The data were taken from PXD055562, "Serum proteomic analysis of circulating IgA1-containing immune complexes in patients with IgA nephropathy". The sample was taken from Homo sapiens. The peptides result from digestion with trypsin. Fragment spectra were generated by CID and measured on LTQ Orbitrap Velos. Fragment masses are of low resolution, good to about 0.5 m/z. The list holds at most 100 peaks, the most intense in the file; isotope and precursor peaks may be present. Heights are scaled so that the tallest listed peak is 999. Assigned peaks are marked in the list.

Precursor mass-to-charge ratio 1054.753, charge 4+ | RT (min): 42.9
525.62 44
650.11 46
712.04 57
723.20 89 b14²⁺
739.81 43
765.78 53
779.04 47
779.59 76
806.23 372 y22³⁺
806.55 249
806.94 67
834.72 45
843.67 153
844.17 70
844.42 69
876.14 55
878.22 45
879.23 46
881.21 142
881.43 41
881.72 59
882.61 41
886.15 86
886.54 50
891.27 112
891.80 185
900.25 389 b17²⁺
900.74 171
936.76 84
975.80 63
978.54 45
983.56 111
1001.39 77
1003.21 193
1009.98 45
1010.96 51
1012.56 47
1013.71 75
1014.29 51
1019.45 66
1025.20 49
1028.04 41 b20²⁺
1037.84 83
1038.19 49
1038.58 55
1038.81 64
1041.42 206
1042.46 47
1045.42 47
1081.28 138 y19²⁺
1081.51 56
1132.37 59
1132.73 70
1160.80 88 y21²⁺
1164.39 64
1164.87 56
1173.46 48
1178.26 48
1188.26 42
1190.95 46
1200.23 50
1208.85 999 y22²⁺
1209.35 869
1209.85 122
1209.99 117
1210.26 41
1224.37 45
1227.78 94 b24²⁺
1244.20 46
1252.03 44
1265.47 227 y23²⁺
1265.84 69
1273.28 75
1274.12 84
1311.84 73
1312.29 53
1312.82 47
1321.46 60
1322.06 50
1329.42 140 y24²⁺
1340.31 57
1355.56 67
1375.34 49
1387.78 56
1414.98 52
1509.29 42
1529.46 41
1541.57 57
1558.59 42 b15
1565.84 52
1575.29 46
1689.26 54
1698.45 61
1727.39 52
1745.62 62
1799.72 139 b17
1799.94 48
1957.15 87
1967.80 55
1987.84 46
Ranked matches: {"TPFVTHPGYDTGN(deam)GIQLPGTSGQQPSVGQQMIFEEHGFR": "highly likely"}
Modifications: deamidation on N13
Formula: C186H275N51O60S
Calculated monoisotopic mass: 4214.9756 Da
Matched intensity: 29%
Cleavages seen: 7 of 38
Protein: Fibronectin (FN1, P02751)
Position in protein: 2111-2149
Organism: Homo sapiens
Residues whose order the peaks leave open: T1-G14, G19-T20, S21-Q24, P25-R39